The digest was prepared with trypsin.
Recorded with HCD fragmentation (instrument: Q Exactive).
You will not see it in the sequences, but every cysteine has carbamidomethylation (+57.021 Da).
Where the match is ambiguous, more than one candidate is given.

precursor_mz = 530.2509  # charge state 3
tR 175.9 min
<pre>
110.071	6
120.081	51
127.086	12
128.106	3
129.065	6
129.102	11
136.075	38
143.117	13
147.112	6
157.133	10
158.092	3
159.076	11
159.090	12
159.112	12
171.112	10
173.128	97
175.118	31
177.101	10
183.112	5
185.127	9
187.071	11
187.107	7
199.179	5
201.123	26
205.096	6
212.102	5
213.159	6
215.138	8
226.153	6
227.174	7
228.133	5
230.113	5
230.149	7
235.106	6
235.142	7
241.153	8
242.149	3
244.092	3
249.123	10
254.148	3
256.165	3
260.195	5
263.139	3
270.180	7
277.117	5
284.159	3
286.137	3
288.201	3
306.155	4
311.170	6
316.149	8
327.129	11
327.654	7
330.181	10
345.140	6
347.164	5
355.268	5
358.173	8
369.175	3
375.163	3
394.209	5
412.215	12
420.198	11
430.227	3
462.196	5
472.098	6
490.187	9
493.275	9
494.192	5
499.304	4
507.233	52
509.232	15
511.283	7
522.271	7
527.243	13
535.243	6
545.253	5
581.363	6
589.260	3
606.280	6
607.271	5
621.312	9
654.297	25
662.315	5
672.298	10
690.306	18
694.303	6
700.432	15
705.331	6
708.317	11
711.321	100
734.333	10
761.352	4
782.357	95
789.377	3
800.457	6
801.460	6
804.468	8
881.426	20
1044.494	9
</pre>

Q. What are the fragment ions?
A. 175.12 = y1, 306.16 = y2, 420.20 = y3, 507.23 = y4, 654.30 = y5, 327.65 = y5++, 711.32 = y6, 782.36 = y7, 881.43 = y8, 1044.49 = y9, 201.12 = b2, 316.15 = b3, 545.25 = b6, 708.32 = b7, 158.09 = y1-NH3, 183.11 = b2-H2O, 369.18 = b4-H2O, 527.24 = b6-H2O, 690.31 = b7-H2O, 789.38 = b8-H2O, 173.13 = a2, 129.07 = AG internal, 143.12 = VA-CO internal, 159.08 = GT internal, 171.11 = VA internal, 177.10 = GF-CO internal, 187.07 = DA internal, 205.10 = GF internal, 212.10 = AGT-H2O internal, 228.13 = VAG internal, 230.11 = AGT internal, 235.11 = FS internal, 235.14 = YV-CO internal, 244.09 = DAG internal, 263.14 = YV internal, 345.14 = DAGT internal, 120.08 = imm. F, 136.08 = imm. Y

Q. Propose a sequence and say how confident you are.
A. SIDAGTYVAGFSNMR (confidence 0.99)

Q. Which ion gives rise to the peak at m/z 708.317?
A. The ion at m/z 708.317 is b7, corresponding to the first 7 residues (SIDAGTY), charge 1+.

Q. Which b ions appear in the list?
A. b2, b3, b6 and b7.